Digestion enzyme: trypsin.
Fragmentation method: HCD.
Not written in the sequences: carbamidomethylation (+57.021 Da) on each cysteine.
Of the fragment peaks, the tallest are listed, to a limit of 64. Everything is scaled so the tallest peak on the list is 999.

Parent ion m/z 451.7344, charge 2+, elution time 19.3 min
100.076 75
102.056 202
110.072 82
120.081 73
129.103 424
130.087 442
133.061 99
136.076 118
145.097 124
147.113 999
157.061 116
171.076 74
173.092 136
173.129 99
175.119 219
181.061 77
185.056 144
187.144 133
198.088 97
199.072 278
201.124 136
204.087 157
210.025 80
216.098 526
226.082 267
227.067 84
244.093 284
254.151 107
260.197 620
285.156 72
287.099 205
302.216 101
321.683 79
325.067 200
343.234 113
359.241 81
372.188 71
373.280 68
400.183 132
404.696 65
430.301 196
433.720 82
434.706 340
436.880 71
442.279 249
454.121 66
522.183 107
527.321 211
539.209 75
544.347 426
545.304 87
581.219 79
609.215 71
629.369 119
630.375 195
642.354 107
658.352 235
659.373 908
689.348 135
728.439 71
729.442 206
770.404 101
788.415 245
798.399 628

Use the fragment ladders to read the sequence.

A precursor at m/z 451.7344 with charge 2+ means a neutral mass of 901.454 Da.

y ions: C-terminus first, starting mass water plus a proton (19.018):
y1 147.113: +128.095 = K
y2 260.197: +113.084 = L/I
y3 373.280: +113.083 = L/I
y4 430.301: +57.021 = G
y5 544.347: +114.046 = N
y6 659.373: +115.026 = D
y7 788.415: +129.042 = E
Last y ion to whole peptide (MH+): 114.05 = N

Peptide: NEDNGIIK | calculated mass: 901.451 Da. The steps do not tell L from I, so the letters chosen there are not shown by the ladders.

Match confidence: 99%
Marked peaks:
y1	147.113
y6	659.373
y2	260.197
a2	216.098
y1-NH3	130.087
y5	544.347
y1-H2O	129.103
b2	244.093
b2-H2O	226.082
y7	788.415
y5-NH3	527.321
internal DNG	287.099
immonium E	102.056
y4	430.301
internal DNGI	400.183
y7-H2O	770.404
b2-NH3	227.067
internal NGI	285.156
y3	373.280